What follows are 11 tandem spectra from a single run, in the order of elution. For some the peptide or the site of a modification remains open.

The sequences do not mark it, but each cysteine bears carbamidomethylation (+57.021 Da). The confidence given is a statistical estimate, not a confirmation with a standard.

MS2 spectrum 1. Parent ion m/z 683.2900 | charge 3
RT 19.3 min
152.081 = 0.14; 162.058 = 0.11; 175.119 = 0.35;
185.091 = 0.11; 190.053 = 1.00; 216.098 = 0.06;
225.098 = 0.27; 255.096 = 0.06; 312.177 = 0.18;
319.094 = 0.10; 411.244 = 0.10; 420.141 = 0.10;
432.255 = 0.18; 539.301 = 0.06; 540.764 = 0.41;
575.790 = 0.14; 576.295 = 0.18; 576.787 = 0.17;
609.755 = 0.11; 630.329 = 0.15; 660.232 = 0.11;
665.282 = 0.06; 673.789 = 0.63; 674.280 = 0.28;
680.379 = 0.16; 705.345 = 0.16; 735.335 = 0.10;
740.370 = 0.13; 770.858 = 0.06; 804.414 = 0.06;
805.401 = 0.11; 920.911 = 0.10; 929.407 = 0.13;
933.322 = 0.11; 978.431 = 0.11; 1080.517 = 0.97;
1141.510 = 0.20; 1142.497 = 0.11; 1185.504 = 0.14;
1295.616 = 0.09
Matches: {"(carb)-M(ox)ETSASSSQPQDNSQVHR": "fairly confident, 90%"}
Interpreted peaks: 175.119 (y1), 312.177 (y2), 411.244 (y3), 539.301 (y4), 740.370 (y6), 1080.517 (y9), 540.764 (y9^2), 1295.616 (y11), 735.335 (y13^2), 770.858 (y14^2), 929.407 (y17^2), 920.911 (y17-NH3^2)

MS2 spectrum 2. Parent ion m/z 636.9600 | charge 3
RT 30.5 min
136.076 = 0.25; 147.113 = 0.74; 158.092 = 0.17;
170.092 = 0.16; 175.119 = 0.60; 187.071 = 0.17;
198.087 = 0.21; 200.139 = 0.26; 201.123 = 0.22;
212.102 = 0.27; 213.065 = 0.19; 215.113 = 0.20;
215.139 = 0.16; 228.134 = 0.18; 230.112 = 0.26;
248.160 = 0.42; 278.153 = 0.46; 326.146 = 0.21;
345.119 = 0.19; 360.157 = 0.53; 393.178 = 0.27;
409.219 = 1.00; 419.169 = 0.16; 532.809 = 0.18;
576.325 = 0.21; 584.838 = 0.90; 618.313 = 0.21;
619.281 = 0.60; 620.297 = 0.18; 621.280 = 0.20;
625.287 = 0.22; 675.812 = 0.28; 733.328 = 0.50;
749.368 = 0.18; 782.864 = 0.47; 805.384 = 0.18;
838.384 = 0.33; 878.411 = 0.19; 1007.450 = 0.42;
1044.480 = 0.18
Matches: {"GGTQVDTEIEEKDEETK via the M+1 peak": "fairly confident, 90%"}
Interpreted peaks: 147.113 (y1), 248.160 (y2), 621.280 (y5), 749.368 (y6), 878.411 (y7), 1007.450 (y8), 625.287 (y10^2), 675.812 (y11^2), 733.328 (y12^2), 782.864 (y13^2), 838.384 (y14-NH3^2), 198.087 (b3-H2O), 326.146 (b4-H2O)

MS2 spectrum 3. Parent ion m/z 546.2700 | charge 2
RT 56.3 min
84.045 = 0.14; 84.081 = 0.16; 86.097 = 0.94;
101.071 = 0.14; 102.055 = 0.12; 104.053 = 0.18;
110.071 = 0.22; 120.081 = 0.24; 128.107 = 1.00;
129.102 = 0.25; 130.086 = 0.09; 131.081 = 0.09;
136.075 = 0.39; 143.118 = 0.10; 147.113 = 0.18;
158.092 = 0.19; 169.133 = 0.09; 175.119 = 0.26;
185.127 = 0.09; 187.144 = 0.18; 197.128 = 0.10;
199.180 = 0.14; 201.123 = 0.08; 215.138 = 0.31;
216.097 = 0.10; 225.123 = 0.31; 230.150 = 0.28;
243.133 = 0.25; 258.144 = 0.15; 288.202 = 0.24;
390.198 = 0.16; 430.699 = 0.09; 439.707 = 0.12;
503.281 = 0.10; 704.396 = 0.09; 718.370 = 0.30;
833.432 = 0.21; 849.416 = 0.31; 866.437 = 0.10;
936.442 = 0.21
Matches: {"(ac)-LSMSQLNEK": "fairly confident, 90%"}
Interpreted peaks: 147.113 (y1), 390.198 (y3), 503.281 (y4), 718.370 (y6), 849.416 (y7), 936.442 (y8), 243.133 (b2), 129.102 (y1-H2O), 130.086 (y1-NH3), 258.144 (y2-H2O), 225.123 (b2-H2O), 128.107 (a1), 215.138 (a2), 216.097 (int(SQ)), 84.045 (imm. E-H2O), 84.081 (imm. K-NH3), 86.097 (imm. L/I), 101.071 (imm. Q), 102.055 (imm. E), 104.053 (imm. M)

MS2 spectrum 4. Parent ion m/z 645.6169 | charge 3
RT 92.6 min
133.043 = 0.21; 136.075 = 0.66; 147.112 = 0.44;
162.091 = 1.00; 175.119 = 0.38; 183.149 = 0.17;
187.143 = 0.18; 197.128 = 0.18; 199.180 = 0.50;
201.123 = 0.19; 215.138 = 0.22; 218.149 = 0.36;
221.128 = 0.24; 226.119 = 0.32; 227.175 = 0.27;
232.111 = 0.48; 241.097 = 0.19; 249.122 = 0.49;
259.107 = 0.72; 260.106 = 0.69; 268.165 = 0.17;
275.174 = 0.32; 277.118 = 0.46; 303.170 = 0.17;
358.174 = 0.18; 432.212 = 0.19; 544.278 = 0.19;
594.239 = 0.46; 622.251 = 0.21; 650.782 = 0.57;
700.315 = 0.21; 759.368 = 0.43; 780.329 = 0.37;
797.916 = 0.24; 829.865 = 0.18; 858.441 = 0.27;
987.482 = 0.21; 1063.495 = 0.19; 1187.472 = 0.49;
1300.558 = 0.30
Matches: {"(ac)-FSVCVLGDQQHCDEAK": "confident, 99%"}
Interpreted peaks: 147.112 (y1), 218.149 (y2), 622.251 (y5), 1187.472 (y10), 594.239 (y10^2), 1300.558 (y11), 650.782 (y11^2), 700.315 (y12^2), 780.329 (y13^2), 829.865 (y14^2), 277.118 (b2), 201.123 (y2-NH3), 259.107 (b2-H2O), 358.174 (b3-H2O), 162.091 (a1), 249.122 (a2), 232.111 (int(VC-CO)), 260.106 (int(VC)), 133.043 (imm. C(cam))

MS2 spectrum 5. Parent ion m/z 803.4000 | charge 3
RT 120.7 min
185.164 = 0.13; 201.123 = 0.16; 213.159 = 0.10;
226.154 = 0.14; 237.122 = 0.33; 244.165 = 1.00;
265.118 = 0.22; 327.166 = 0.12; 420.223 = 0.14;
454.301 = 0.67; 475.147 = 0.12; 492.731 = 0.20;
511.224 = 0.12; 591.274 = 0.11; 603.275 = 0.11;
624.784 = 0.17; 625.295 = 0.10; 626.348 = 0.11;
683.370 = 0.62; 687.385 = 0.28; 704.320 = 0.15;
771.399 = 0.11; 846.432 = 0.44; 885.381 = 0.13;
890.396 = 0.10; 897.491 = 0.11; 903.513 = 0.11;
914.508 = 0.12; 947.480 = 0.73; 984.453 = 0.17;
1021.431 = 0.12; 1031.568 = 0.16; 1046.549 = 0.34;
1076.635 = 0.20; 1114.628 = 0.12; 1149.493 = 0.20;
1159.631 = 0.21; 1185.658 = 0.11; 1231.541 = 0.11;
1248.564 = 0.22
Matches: {"YTPTQQGNMQVLVTYGGDPIPK via the M+1 peak": "fairly confident, 90%"}
Interpreted peaks: 244.165 (y2), 454.301 (y4), 626.348 (y6), 683.370 (y7), 846.432 (y8), 947.480 (y9), 1046.549 (y10), 1159.631 (y11), 265.118 (b2), 591.274 (b5), 890.396 (b8), 1021.431 (b9), 1149.493 (b10), 1248.564 (b11), 226.154 (y2-H2O), 1231.541 (b11-NH3), 237.122 (a2), 185.164 (int(VL-CO)), 201.123 (int(VT)), 213.159 (int(VL)), 327.166 (int(PTQ))

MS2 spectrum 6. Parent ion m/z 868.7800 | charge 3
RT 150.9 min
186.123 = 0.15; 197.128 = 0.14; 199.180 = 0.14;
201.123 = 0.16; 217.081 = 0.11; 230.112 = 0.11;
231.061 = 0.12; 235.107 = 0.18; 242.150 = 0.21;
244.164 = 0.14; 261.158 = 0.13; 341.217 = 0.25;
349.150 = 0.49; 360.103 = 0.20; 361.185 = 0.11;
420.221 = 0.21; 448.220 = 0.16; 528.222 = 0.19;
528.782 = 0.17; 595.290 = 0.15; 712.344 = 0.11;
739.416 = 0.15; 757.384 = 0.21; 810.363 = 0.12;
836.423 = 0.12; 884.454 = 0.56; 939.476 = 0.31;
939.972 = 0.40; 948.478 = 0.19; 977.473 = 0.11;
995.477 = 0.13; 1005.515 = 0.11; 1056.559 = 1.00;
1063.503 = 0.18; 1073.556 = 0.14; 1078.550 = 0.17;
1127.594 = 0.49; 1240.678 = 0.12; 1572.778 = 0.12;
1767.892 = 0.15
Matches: {"YANVFLQPVTDDIAPGYHSIVQR via the M+1 peak": "fairly confident, 90%"}
Interpreted peaks: 739.416 (y6), 1056.559 (y9), 528.782 (y9^2), 1127.594 (y10), 1240.678 (y11), 1767.892 (y16), 884.454 (y16^2), 948.478 (y17^2), 1078.550 (y19^2), 235.107 (b2), 349.150 (b3), 448.220 (b4), 595.290 (b5), 836.423 (b7), 939.476 (y17-H2O^2), 939.972 (y17-NH3^2), 420.221 (a4), 197.128 (int(PV)), 201.123 (int(VT)), 217.081 (int(TD)), 231.061 (int(DD)), 242.150 (int(LQ)), 261.158 (int(FL)), 341.217 (int(IVQ)), 361.185 (int(NVF))

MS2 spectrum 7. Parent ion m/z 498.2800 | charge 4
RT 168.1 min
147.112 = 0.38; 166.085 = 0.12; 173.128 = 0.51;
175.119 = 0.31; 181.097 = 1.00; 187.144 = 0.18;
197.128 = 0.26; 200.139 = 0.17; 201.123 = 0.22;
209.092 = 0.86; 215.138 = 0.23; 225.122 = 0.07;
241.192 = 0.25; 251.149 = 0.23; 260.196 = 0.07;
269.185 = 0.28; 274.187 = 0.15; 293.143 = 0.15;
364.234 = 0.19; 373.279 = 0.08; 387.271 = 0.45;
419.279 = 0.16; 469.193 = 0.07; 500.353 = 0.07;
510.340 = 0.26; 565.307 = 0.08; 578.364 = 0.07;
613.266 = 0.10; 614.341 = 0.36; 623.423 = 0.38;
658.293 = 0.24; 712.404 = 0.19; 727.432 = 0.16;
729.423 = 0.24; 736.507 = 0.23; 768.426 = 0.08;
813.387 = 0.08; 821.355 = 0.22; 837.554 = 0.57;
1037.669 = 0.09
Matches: {"EPPSHQYLSLTLLHLLK via the M+1 peak": "fairly confident, 85%", "EPPSHQ(deam)YLSLTLLHLLK": "doubtful, 5%"}
The 1 Da shift has two readings: isotope or deamidation.
Interpreted peaks for the first candidate: 147.112 (y1), 260.196 (y2), 373.279 (y3), 187.144 (y3^2), 510.340 (y4), 623.423 (y5), 736.507 (y6), 837.554 (y7), 419.279 (y7^2), 1037.669 (y9), 209.092 (b2-H2O), 658.293 (b6-H2O), 821.355 (b7-H2O), 364.234 (int(LLH))

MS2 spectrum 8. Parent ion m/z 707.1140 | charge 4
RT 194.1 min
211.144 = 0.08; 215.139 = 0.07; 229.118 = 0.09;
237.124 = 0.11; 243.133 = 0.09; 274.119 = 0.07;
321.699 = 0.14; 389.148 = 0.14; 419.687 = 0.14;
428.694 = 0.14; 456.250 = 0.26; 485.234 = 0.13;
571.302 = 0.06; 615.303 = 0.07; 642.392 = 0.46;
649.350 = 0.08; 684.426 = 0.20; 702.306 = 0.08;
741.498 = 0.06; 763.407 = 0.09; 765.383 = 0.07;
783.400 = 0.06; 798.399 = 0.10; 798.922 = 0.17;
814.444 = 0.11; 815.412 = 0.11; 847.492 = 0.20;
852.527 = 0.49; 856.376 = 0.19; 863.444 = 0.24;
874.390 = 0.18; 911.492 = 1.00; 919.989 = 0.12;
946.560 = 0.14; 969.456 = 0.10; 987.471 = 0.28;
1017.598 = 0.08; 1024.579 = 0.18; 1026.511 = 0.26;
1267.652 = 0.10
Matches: {"(ac)-KDGNASGTTLLEALDCILPPTRPTDK": "fairly confident, 90%"}
Interpreted peaks: 814.444 (y7), 911.492 (y8), 456.250 (y8^2), 1024.579 (y9), 649.350 (y11^2), 763.407 (y13^2), 798.922 (y14^2), 863.444 (y15^2), 919.989 (y16^2), 874.390 (b9), 987.471 (b10), 615.303 (b12^2), 856.376 (b9-H2O), 428.694 (b9-H2O^2), 969.456 (b10-H2O), 485.234 (b10-H2O^2), 211.144 (int(LP)), 215.139 (int(TL)), 229.118 (int(LD)), 243.133 (int(LE)), 274.119 (int(CI)), 389.148 (int(LDC))

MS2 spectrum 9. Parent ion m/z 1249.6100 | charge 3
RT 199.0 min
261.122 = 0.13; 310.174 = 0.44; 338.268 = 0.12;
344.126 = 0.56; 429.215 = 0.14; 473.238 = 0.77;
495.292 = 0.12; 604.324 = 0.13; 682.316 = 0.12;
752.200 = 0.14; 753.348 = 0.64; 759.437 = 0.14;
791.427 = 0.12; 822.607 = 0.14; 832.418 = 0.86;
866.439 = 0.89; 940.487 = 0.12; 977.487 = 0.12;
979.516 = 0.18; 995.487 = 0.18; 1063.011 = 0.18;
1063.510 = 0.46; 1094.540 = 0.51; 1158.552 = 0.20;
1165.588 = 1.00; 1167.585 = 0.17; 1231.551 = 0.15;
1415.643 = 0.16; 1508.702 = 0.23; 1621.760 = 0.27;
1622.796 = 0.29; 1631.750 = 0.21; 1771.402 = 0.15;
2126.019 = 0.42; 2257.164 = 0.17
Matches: {"HLDSSAAAIIDAPMDIPGLNLSQ(deam)QEYYPYVYYK": "tentative, 45%", "HLDSSAAAIIDAPMDIPGLNLSQQEYYPYVYYK via the M+1 peak": "doubtful, 20%", "HLDSSAAAIIDAPMDIPGLN(deam)LSQQEYYPYVYYK": "doubtful, 15%", "HLDSSAAAIIDAPMDIPGLNLSQQ(deam)EYYPYVYYK": "doubtful, 5%"}
Interpreted peaks for the first candidate: 310.174 (y2), 473.238 (y3), 832.418 (y6), 995.487 (y7), 1158.552 (y8), 1415.643 (y10), 1631.750 (y12), 2126.019 (y17), 1063.510 (y17^2), 682.316 (b7), 753.348 (b8), 866.439 (b9), 979.516 (b10), 1094.540 (b11), 1165.588 (b12), 1508.702 (b15), 1621.760 (b16), 261.122 (int(YP)), 344.126 (int(PMD)), 495.292 (int(PGLNL))

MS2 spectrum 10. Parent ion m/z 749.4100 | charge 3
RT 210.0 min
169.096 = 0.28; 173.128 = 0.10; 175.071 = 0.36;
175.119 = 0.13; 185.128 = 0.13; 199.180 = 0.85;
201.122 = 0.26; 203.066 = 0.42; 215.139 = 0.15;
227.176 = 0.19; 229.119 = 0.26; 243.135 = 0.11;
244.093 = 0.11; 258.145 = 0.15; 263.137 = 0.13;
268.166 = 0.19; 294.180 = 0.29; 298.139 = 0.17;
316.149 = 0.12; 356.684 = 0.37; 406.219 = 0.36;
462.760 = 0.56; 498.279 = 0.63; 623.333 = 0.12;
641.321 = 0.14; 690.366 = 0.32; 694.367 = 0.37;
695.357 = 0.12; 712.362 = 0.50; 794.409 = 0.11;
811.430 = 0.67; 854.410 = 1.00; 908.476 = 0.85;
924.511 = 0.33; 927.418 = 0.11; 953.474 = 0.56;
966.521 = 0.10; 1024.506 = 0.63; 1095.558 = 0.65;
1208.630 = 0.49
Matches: {"IIPAVASTN(deam)AVIAAVCATEVFK": "leaning, 75%", "IIPAVASTNAVIAAVCATEVFK via the M+1 peak": "doubtful, 15%"}
The 1 Da shift has two readings: isotope or deamidation.
Interpreted peaks for the first candidate: 294.180 (y2), 623.333 (y5), 694.367 (y6), 854.410 (y7), 953.474 (y8), 1024.506 (y9), 1095.558 (y10), 1208.630 (y11), 227.176 (b2), 199.180 (a2), 258.145 (int(VAS)), 268.166 (int(PAV))

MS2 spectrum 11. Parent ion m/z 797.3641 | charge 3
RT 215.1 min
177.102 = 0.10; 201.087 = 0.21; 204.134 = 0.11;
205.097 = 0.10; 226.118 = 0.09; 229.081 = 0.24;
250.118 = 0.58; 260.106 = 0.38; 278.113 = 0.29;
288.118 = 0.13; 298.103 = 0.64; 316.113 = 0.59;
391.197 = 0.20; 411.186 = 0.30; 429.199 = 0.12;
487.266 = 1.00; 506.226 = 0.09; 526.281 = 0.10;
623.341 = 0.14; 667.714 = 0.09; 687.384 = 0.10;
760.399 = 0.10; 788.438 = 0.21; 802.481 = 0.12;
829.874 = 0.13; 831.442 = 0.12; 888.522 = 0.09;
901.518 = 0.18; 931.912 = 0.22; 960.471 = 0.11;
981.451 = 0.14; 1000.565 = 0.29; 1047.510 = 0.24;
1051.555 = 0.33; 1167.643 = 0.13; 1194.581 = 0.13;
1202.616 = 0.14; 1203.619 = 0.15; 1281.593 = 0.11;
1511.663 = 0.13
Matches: {"(ac)-DASIVGFFDDSFSEAHSEFLK": "confident, 99%"}
Interpreted peaks: 204.134 (y3^2), 623.341 (y5), 760.399 (y6), 831.442 (y7), 960.471 (y8), 1047.510 (y9), 1194.581 (y10), 1281.593 (y11), 1511.663 (y13), 829.874 (y14^2), 931.912 (y16^2), 981.451 (y17^2), 229.081 (b2), 316.113 (b3), 429.199 (b4), 298.103 (b3-H2O), 411.186 (b4-H2O), 201.087 (a2), 288.118 (a3), 177.102 (int(GF-CO)), 205.097 (int(GF))

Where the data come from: Organism of origin: Homo sapiens. Sample conditions: material: cultured cells; medium: RPMI 1640 with 10% fetal calf serum. The enzyme used for digestion was trypsin. Fragmentation = HCD.